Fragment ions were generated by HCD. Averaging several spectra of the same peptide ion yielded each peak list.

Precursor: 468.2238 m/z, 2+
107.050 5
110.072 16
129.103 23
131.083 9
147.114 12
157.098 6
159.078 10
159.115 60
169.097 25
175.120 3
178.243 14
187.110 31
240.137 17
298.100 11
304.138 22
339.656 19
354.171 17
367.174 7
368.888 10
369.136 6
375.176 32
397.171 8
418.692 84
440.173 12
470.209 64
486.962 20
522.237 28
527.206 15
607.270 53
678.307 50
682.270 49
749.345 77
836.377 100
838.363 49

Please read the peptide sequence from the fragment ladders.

The uncharged mass of the precursor at m/z 468.2238 (2+) is 934.433 Da.

y-ion ladder, read starting at the C-terminus, from H2O plus a proton (19.018):
y1 147.114: +128.096 = K
y ion 470.209: +323.095 = a stretch that the mass alone does not identify
y ion 607.270: +137.061 = H
y ion 678.307: +71.037 = A
y ion 749.345: +71.038 = A
y ion 836.377: +87.032 = S
Interval from the last y ion to the full peptide (MH+): 99.06 = V

The steps fix VSAAH<gap 323.095>K, where a mass stands for residues that they leave open.

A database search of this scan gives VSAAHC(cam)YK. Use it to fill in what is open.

323.095 = C(cam)Y (calculated 323.094)
Its calculated mass is 934.433 Da, and the precursor gives 934.433.

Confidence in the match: near certain
Fragment annotation:
110.072 → imm. H
129.103 → y1-H2O
131.083 → SA-CO internal
147.114 → y1
159.078 → SA internal
159.115 → a2
169.097 → b2-H2O
187.110 → b2
240.137 → b3-H2O
298.100 → HC(cam) internal
304.138 → y4^2
339.656 → y5^2
367.174 → SAAH internal
369.136 → AHC(cam) internal
375.176 → y6^2
418.692 → y7^2
440.173 → AAHC(cam) internal
470.209 → y3
607.270 → y4
678.307 → y5
749.345 → y6
836.377 → y7